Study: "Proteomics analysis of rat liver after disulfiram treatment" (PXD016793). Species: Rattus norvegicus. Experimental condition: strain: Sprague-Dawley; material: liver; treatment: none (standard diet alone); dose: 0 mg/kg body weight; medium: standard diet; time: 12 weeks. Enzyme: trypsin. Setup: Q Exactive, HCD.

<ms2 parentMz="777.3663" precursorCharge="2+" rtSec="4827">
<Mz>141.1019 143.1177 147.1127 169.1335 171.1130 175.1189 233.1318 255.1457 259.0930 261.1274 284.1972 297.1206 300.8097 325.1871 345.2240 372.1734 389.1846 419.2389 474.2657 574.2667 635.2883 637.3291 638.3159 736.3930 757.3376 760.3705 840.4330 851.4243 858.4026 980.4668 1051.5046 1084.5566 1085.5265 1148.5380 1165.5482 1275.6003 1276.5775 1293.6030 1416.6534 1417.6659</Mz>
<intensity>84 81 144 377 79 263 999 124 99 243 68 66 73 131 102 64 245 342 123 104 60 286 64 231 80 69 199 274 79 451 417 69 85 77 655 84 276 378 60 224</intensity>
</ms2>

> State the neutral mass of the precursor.
1552.718 Da, calculated as (m/z − 1.00728) × 2.

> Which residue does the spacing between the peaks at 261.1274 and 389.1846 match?
The gap comes to 128.0572. The residue that fits is glutamine (Q), residue mass 128.0586.

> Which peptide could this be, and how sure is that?
M(+15.99)IQNAEDVYEAVR, 99%

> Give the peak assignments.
{"233.1318": "a2", "1165.5482": "y10", "980.4668": "y8", "1051.5046": "y9", "1293.6030": "y11", "637.3291": "y5", "1276.5775": "y11-NH3", "851.4243": "y7", "175.1189": "y1", "389.1846": "b3", "261.1274": "b2", "736.3930": "y6", "325.1871": "b3-CH4SO", "474.2657": "y4", "574.2667": "b5", "345.2240": "y3", "1275.6003": "y11-H2O", "143.1177": "internal AV-CO", "171.1130": "internal AV"}

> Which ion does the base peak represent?
m/z 233.1318 = a2; the first 2 residues (MI), charge 1+, minus CO.

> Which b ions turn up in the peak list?
b2, b3 and b5.

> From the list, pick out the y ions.
y1, y3, y4, y5, y6, y7, y8, y9, y10 and y11.